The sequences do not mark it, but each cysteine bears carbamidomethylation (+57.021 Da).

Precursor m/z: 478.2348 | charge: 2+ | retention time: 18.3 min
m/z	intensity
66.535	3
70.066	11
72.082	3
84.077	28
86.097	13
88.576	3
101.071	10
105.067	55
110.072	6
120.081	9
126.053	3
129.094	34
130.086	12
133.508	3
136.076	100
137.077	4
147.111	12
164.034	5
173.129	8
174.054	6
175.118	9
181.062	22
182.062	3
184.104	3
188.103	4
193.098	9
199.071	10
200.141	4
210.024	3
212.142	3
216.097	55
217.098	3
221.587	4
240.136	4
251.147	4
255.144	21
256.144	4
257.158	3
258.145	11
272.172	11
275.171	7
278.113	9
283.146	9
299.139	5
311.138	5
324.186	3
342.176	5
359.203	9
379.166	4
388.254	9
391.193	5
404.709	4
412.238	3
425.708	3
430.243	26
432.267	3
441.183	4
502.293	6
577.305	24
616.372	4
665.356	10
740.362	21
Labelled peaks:
175.118 → y1
272.172 → y2
359.203 → y3
430.243 → y4
577.305 → y5
740.362 → y6
216.097 → b2
379.166 → b3
255.144 → y2-NH3
342.176 → y3-NH3
412.238 → y4-H2O
425.708 → y7-H2O^2
199.071 → b2-NH3
188.103 → a2
283.146 → int YF-CO
311.138 → int YF
70.066 → immonium P
101.071 → immonium Q
120.081 → immonium F
136.076 → immonium Y
137.077 → immonium Y isotope
Rank 1: SQYFASPR (99%)
Modified residues: none
Calculated monoisotopic mass: 954.4559 Da
Error: -0.9 ppm
Matched intensity: 51%
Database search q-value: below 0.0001
Protein match: Cell wall-associated serine protease PrtA (prtA, A0A0H2ZRA8)
Location: 757-764
Organism: Streptococcus pneumoniae
Order taken from the database: S1-Q2

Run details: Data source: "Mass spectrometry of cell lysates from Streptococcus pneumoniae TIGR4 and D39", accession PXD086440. Organisms in this study: Streptococcus pneumoniae TIGR4 and Streptococcus pneumoniae D39. Cell lysates of Streptococcus pneumoniae strains TIGR4, a TIGR4 prp deletion mutant and D39 were fractionated by size-exclusion chromatography to identify an unknown protease. Protein bands from SDS-PAGE of the collected fractions were excised and identified by LC-MS/MS. Sample details: strain: TIGR4; genotype: wild type; material: cell lysate; extract: size-exclusion fractions 4-5, >10 kDa, SDS-PAGE band. The peptides come from proteins digested with trypsin. Measured on Q Exactive HF.